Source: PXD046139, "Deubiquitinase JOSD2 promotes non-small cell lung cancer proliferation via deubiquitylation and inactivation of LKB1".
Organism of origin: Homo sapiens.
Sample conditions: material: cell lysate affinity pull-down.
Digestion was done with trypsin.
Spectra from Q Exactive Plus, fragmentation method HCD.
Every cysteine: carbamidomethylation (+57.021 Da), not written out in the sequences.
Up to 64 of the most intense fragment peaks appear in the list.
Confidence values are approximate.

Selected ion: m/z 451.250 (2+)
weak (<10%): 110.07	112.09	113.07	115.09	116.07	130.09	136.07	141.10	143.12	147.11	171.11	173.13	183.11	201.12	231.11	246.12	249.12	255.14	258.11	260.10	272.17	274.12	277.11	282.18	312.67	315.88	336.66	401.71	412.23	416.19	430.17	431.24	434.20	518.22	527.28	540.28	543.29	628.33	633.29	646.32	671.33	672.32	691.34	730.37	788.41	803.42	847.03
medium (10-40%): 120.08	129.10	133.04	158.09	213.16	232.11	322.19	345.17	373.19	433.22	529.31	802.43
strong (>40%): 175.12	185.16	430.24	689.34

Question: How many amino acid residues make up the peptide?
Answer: Number of residues: 8.

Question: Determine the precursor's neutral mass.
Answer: 900.485 Da, the result of (m/z minus 1.00728) times 2.

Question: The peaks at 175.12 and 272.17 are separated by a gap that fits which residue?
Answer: Observed 97.05, residue mass 97.05, matched to proline (P).

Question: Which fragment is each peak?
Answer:
689.34 → y6
175.12 → y1
185.16 → a2
430.24 → y4
529.31 → y5
133.04 → C(cam) immonium
232.11 → int(CV-CO)
213.16 → b2
802.43 → y7
158.09 → y1-NH3
373.19 → b3
345.17 → y6²⁺
255.14 → y2-NH3
274.12 → int(LC)
412.23 → y4-H2O
260.10 → int(CV)
272.17 → y2
672.32 → y6-NH3
671.33 → y6-H2O
401.71 → y7²⁺
336.66 → y6-NH3²⁺
112.09 → R-NH3 immonium
246.12 → int(LC-CO)

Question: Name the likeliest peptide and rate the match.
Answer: VLCVGTPR
P(correct): 99%

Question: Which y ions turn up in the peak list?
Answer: y1, y2, y4, y5, y6 and y7.

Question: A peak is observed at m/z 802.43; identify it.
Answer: The peak at m/z 802.43 belongs to y7, i.e. the last 7 residues (LCVGTPR), charge 1+.

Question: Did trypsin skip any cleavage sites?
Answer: Missed sites: 0.

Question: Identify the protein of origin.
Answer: rRNA N(6)-adenosine-methyltransferase ZCCHC4 (ZCCHC4, Q9H5U6), residues 195 to 202.